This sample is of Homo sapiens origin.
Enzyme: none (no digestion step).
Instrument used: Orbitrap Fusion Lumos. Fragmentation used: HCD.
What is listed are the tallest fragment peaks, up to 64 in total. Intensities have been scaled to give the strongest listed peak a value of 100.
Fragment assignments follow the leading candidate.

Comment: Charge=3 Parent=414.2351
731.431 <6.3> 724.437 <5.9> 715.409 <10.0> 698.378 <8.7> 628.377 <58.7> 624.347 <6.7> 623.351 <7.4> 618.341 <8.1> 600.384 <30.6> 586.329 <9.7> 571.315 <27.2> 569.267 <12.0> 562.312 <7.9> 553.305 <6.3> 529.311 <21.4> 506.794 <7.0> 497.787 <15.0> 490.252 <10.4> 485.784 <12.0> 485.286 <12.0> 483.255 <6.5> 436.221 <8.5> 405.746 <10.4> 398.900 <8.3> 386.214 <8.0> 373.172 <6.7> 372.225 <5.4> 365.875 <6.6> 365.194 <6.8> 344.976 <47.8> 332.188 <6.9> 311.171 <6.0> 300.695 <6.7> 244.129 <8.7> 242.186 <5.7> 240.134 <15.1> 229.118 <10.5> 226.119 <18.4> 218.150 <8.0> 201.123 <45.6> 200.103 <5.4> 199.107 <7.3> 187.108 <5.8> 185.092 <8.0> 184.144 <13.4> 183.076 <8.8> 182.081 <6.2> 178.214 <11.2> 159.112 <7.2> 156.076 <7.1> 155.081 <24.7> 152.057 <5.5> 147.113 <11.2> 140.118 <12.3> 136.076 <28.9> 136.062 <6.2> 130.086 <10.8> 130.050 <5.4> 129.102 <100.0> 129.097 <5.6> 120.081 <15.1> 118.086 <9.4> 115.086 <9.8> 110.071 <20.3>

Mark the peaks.
118.086  y1 +V
490.252  y4 +DKE
618.341  y5 +K
731.431  y6 +L
183.076  b2 +[-17.0265]-QA
623.351  b6
497.787  b9++ +KDK
562.312  b10++ +E
229.118  y2-H2O
485.286  y8-H2O++
485.784  y8-NH3++
553.305  b10-H2O++
155.081  a2
226.119  a3

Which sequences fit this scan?
[-17.0265]-QAAQKLKDKEV
Certainty: 0.99

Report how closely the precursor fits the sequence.
The calculated value is m/z 414.2347, and the resulting error is +0.9 ppm.